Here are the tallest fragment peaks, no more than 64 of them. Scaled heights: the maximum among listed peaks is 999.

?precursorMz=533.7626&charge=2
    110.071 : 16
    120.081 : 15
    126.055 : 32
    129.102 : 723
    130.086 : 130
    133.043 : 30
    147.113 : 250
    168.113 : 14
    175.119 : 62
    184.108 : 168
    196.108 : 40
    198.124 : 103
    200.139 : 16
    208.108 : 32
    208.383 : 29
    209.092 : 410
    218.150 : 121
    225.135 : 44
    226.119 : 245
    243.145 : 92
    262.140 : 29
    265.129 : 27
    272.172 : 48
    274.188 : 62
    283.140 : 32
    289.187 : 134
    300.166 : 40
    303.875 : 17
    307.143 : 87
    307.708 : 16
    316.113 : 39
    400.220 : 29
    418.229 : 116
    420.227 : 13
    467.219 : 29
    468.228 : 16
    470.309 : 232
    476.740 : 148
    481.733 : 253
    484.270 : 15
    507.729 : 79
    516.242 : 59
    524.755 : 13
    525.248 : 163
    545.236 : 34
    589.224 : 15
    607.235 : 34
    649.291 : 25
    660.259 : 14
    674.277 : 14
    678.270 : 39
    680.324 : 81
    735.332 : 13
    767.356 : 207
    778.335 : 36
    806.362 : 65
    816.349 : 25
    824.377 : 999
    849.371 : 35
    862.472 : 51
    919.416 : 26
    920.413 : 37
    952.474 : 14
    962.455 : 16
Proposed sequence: NKGSFDEAAK - 0.99
Formula: C45H71N13O17
Calculated mass: 1065.5091 Da
Explained intensity: 65%
Bonds covered: 8 of 9
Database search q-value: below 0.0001
Protein match: Superkiller complex protein 3 (SKIC3, Q6PGP7)
Location: 398-407
Species: Homo sapiens
Fragment matches:
m/z 147.113: y(1)
m/z 218.150: y(2)
m/z 289.187: y(3)
m/z 418.229: y(4)
m/z 680.324: y(6)
m/z 767.356: y(7)
m/z 824.377: y(8)
m/z 952.474: y(9)
m/z 476.740: y(9)^2
m/z 243.145: b(2)
m/z 300.166: b(3)
m/z 649.291: b(6)
m/z 778.335: b(7)
m/z 849.371: b(8)
m/z 920.413: b(9)
m/z 129.102: y(1)-18
m/z 130.086: y(1)-17
m/z 200.139: y(2)-18
m/z 400.220: y(4)-18
m/z 806.362: y(8)-18
m/z 468.228: y(9)-17^2
m/z 225.135: b(2)-18
m/z 226.119: b(2)-17
m/z 283.140: b(3)-17
m/z 272.172: a(3)
m/z 524.755: prec-18^2
m/z 525.248: prec-17^2
m/z 316.113: int(DEA)
m/z 420.227: int(KGSF)
m/z 120.081: imm(F)

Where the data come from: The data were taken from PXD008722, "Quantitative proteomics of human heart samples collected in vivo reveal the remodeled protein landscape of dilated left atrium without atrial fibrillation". Organism(s): Homo sapiens. The sample: material: right atrium biopsy; clinical group: mitral valve regurgitation; fraction: 6. Protease for the digest: trypsin. Acquisition details: instrument Q Exactive, fragmentation HCD.